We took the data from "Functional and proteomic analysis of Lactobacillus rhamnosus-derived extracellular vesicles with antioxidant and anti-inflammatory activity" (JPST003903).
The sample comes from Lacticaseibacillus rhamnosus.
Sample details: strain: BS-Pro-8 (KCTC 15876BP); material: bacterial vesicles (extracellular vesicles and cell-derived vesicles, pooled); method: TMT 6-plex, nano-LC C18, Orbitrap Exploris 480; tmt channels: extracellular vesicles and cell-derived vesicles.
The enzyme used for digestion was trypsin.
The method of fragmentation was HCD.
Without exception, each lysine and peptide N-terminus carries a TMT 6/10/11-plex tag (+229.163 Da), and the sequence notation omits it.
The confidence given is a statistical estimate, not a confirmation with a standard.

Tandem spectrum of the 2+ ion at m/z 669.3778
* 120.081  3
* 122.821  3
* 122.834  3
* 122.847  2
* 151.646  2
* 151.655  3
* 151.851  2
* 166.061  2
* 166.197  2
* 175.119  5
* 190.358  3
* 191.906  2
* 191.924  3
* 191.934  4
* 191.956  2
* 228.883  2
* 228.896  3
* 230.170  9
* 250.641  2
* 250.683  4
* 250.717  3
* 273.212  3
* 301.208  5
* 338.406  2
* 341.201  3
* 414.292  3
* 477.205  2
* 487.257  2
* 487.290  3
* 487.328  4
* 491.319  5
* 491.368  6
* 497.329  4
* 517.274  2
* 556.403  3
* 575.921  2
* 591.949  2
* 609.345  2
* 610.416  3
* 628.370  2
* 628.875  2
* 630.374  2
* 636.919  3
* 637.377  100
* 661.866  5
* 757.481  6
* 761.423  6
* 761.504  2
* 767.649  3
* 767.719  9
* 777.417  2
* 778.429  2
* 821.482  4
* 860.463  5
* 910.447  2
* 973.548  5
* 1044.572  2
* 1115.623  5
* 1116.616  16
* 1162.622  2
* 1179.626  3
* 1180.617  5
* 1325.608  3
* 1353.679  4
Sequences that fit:
* ALM(+15.99)IFPTGSR - fairly confident, 90%
Modifications: oxidation on M3
Molecular formula: C57[13C]4H101N14[15N]O16S
Calculated mass: 1336.7376 Da
Bonds covered: 4 of 9
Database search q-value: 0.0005
Observed mass: 1336.741 Da
Assignments:
  120.081 F immonium
  175.119 y1
  230.170 cleaved tag
  273.212 a1
  301.208 b1
  414.292 b2
  497.329 b3-CH4SO
  517.274 y5
  610.416 b4-CH4SO
  637.377 parent-CH4SO²⁺
  757.481 b5-CH4SO
  821.482 b5
  860.463 y8-CH4SO
  973.548 y9-CH4SO